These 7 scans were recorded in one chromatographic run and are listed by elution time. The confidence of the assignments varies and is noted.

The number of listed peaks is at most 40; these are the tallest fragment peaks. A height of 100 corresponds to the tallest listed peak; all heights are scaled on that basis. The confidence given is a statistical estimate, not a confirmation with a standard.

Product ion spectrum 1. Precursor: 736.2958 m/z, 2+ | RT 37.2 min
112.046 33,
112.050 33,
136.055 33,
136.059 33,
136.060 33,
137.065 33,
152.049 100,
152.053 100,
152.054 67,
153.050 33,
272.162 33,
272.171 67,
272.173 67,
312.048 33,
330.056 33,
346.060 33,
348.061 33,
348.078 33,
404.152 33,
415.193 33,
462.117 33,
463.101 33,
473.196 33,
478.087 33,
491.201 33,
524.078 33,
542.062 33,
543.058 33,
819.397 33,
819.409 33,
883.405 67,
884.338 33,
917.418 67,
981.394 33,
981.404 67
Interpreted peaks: y(2) +PR = 272.171, y(8) = 884.338, y(9) +P = 981.394, b(6) = 491.201, y(9)-H3PO4 = 883.405
Proposed sequence: MGGSASPGGPM[+15.9949]SS[+79.9663]PR, 55%; alternatively none of these, 45%

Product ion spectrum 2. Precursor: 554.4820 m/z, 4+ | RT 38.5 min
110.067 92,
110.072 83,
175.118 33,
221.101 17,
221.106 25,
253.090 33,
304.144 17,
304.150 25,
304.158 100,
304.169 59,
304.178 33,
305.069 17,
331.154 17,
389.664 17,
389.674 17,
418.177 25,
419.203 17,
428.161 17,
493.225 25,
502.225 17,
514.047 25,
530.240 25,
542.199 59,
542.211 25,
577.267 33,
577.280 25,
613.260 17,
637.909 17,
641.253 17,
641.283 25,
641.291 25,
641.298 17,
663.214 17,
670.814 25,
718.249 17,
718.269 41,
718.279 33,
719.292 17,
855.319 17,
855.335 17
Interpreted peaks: y(1) +R = 175.118, y(2) +E = 304.158, y(10)²⁺ = 641.253, y(12)²⁺ +GV = 719.292, b(4) = 542.199, b(5) +V = 641.283, b(6)²⁺ +H = 389.664, b(7)²⁺ +G = 418.177, b(16)³⁺ = 637.909, y(6)-H3PO4 = 718.269, y(7)-H3PO4 = 855.319, y(7)-H3PO4²⁺ = 428.161, b(2)-CH4SO = 221.101, b(5)-CH4SO = 577.267, b(9)-H2O²⁺ = 502.225, int HD = 253.090, immonium H = 110.072
Proposed sequence: HM[+15.9949]QEVHGVSIQHDS[+79.9663]DDER, 99%
Mods: oxidation on M2 and phosphorylation on S14
Calculated monoisotopic mass: 2213.8797 Da
Share of listed intensity explained: 48%
Organism: Chlamydomonas reinhardtii

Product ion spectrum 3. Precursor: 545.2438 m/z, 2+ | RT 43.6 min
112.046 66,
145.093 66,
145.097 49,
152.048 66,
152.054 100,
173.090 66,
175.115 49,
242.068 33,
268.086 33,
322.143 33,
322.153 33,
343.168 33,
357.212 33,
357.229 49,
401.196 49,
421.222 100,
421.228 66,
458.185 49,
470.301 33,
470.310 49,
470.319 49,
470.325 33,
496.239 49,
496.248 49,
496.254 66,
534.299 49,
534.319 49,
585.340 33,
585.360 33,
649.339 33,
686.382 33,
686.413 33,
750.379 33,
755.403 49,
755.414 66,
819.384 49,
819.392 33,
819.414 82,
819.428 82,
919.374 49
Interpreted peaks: y(2) +M[+15.9949]R = 322.153, y(3) +V = 421.222, y(4) +L = 534.299, y(5) +D = 649.339, y(6) +T = 750.379, b(2) +TA = 173.090, y(4)-CH4SO = 470.310, y(6)-CH4SO = 686.382, y(7)-H3PO4 = 819.392, b(4)-H3PO4 = 343.168, b(5)-H3PO4 = 458.185, a(2) = 145.097, precursor-H3PO4²⁺ = 496.248
Proposed sequence: TAS[+79.9663]TDLVM[+15.9949]R, 95%
Mods: phosphorylation on S3 and oxidation on M8
Calculated monoisotopic mass: 1088.4573 Da
Share of listed intensity explained: 30%
Organism: Chlamydomonas reinhardtii

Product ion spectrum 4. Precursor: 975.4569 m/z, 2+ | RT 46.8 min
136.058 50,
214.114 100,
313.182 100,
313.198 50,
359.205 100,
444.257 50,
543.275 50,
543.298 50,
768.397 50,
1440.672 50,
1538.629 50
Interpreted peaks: y(3) +PSR = 359.205, y(5) +PS = 543.298, y(16) = 1538.629, b(3) +VNV = 313.182, y(8)-H3PO4 = 768.397, y(16)-H3PO4 = 1440.672
Proposed sequence: VNVVSADGGNGNGVS[+79.9663]PSPSR, 85%; alternatively VNVVSADGGNGNGVSPS[+79.9663]PSR, 5%
The peaks do not settle the modification site.
Mods: phosphorylation on S15
Calculated monoisotopic mass: 1948.8640 Da
Share of listed intensity explained: 57%
Organism: Chlamydomonas reinhardtii

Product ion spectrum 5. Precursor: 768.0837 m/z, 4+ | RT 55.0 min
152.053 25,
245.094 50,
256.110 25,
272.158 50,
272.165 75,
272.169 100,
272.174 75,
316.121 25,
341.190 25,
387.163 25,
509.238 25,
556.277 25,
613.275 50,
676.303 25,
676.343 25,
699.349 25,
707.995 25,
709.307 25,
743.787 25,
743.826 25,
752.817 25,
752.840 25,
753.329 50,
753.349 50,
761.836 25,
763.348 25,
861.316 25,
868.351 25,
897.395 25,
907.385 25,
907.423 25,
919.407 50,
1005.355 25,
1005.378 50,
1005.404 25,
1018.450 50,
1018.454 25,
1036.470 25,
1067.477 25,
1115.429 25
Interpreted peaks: y(2) +PR = 272.169, y(7) = 861.316, y(9) +GS = 1005.378, b(3) +RDD = 387.163, b(14)²⁺ = 761.836, b(17)²⁺ +PM[+15.9949]A = 919.407, b(17)³⁺ = 613.275, b(20)³⁺ +VQG = 707.995, y(3)-H3PO4 = 341.190, y(6)-H3PO4 = 676.303, y(7)-H3PO4 = 763.348, y(9)-H3PO4 = 907.385, y(10)-H2O = 1115.429, b(13)-H2O²⁺ = 709.307, b(14)-H2O²⁺ = 752.817, b(14)-NH3²⁺ = 753.329
Proposed sequence: RDDTVM[+15.9949]SHSVFGSSPM[+15.9949]AVQGSSGYDS[+79.9663]PR, 90%
Mods: oxidation on M6, oxidation on M16 and phosphorylation on S26
Calculated monoisotopic mass: 3068.2641 Da
Share of listed intensity explained: 42%
Organism: Chlamydomonas reinhardtii

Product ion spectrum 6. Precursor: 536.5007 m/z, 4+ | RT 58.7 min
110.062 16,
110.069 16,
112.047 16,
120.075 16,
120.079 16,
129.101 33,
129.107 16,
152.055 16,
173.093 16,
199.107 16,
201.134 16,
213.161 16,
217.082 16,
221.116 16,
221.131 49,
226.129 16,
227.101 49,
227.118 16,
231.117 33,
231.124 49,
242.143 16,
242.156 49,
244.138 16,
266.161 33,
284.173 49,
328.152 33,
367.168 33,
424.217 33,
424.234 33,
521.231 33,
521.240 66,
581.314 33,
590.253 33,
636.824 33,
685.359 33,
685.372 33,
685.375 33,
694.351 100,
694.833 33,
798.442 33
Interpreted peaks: y(2) +HK = 284.173, y(6) = 685.359, y(7) +L = 798.442, y(12)²⁺ = 694.351, b(2) +AT = 173.093, y(1)-H2O = 129.101, y(2)-H2O = 266.161, y(5)-NH3 = 581.314, y(11)-H2O²⁺ = 636.824, int PET = 328.152, immonium H = 110.069, immonium F = 120.079
Proposed sequence: ATSSIDT[+79.9663]PETFDLSADKHK, 40%; alternatively ATSS[+79.9663]IDTPETFDLSADKHK, 25%; alternatively ATS[+79.9663]SIDTPETFDLSADKHK, 20%; alternatively none of these, 15%
The peaks do not settle the modification site.
Organism: Chlamydomonas reinhardtii

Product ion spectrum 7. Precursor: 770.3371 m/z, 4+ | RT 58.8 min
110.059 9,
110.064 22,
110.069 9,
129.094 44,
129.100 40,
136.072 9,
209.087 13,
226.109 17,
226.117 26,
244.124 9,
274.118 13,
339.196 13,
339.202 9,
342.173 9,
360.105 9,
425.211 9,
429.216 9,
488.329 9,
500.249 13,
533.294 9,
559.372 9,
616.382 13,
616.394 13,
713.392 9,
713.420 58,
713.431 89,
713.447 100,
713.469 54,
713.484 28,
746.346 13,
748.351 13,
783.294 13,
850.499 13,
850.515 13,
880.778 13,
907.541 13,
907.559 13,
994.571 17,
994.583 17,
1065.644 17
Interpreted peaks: y(4) = 488.329, y(6) +GA = 616.382, y(7) +P = 713.431, y(8) +H = 850.499, y(11)²⁺ +ASG = 533.294, y(15)²⁺ = 748.351, b(5) = 429.216, b(6) +A = 500.249, b(2)-H2O = 226.117, b(14)-H2O²⁺ = 783.294, int PGAL = 339.202, int DDE = 360.105, immonium H = 110.069
Proposed sequence: DKGGAAKDDES[+79.9663]S[+79.9663]YVEDDAASGHPGALLSR, 30%; alternatively DKGGAAKDDESS[+79.9663]Y[+79.9663]VEDDAASGHPGALLSR, 15%; alternatively DKGGAAKDDES[+79.9663]SY[+79.9663]VEDDAASGHPGALLSR, 15%; alternatively DKGGAAKDDESS[+79.9663]YVEDDAAS[+79.9663]GHPGALLSR, 10%; alternatively none of these, 30%
The peaks do not settle the modification site.

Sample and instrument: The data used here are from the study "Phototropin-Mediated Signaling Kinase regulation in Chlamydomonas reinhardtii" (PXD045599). organism=Chlamydomonas reinhardtii. Phosphoproteomics of Chlamydomonas reinhardtii wild type and phototropin mutant cells to find kinases in the phototropin signaling pathway. Cells were dark acclimated and then exposed to blue light. Proteolytic enzyme: trypsin. The experiment used TripleTOF 5600 as its mass spectrometer.